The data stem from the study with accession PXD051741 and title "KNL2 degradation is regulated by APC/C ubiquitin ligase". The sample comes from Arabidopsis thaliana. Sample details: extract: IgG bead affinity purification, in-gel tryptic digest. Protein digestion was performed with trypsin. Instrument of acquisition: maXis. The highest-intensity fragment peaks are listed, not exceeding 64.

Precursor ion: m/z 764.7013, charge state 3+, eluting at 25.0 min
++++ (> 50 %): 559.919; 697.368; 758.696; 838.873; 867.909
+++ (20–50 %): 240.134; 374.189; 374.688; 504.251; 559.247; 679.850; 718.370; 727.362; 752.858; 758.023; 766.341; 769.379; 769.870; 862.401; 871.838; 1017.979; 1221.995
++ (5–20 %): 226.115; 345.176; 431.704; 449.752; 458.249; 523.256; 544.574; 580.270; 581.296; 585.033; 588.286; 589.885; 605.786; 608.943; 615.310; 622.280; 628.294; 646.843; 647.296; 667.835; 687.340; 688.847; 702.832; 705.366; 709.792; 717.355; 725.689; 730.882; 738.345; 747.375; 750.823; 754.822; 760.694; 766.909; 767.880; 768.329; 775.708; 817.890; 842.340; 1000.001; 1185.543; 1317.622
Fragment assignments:
504.251	y6
747.375	y8
374.189	y8(2+)
862.401	y9
431.704	y9(2+)
588.286	y12(2+)
752.858	y15(2+)
867.909	y17(2+)
1017.979	y20(2+)
345.176	b3
1317.622	b12
240.134	b2-18
758.696	precursor-18(3+)
Likeliest peptide: EKSNVTETDIAEIN(deam)DKGGSGAR, fairly high
Modifications: deamidation on N14; Explained intensity: 26%; Backbone bonds with an ion: 9 of 21; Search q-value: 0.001; Neutral mass: 2291.082 Da; Order not shown by the fragments: E1-K2, N4-V5, T6-E7, T8-I10, A11-E12, D15-K16, G17-R22